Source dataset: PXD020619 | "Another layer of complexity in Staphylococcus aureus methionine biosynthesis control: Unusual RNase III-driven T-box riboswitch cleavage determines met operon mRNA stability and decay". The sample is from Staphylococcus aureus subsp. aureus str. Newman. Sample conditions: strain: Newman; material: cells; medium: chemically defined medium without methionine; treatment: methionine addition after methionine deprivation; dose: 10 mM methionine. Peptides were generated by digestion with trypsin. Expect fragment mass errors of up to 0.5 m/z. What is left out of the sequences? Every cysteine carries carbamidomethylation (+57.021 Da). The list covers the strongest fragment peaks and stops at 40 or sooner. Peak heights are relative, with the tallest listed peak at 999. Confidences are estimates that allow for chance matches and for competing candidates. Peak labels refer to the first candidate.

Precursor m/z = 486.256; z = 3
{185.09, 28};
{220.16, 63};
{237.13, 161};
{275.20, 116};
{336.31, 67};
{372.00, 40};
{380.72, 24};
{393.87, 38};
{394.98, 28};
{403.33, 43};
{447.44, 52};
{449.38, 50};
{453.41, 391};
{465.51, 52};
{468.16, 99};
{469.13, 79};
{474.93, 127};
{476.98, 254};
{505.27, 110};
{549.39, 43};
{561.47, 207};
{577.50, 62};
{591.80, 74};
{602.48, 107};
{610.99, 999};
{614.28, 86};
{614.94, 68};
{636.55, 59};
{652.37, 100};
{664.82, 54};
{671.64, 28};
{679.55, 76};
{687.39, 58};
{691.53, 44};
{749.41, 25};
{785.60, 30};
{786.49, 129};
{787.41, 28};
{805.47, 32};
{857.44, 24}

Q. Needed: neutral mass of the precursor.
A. It is 1455.746 Da, since (m/z − 1.00728) × 3 gives that value.

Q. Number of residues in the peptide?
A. Length: 12 residues.

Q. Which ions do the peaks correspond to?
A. 275.20 -> y(2) | 505.27 -> y(4) | 652.37 -> y(5) | 561.47 -> y(9)++ | 610.99 -> y(10)++ | 679.55 -> y(11)++ | 453.41 -> y(11)+++ | 237.13 -> b(2) | 336.31 -> b(3) | 449.38 -> b(4) | 577.50 -> b(5) | 691.53 -> b(6) | 805.47 -> b(7) | 403.33 -> b(7)++ | 476.98 -> b(8)++ | 591.80 -> b(10)++ | 749.41 -> y(6)-NH3 | 549.39 -> a(5) | 468.16 -> b(8)-H2O++ or b(8)-NH3++

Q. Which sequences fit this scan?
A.
* VHVLQNNFDDKK	very high

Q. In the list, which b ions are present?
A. b2, b3, b4, b5, b6, b7, b8 and b10.

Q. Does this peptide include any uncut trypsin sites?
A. 1, after K11.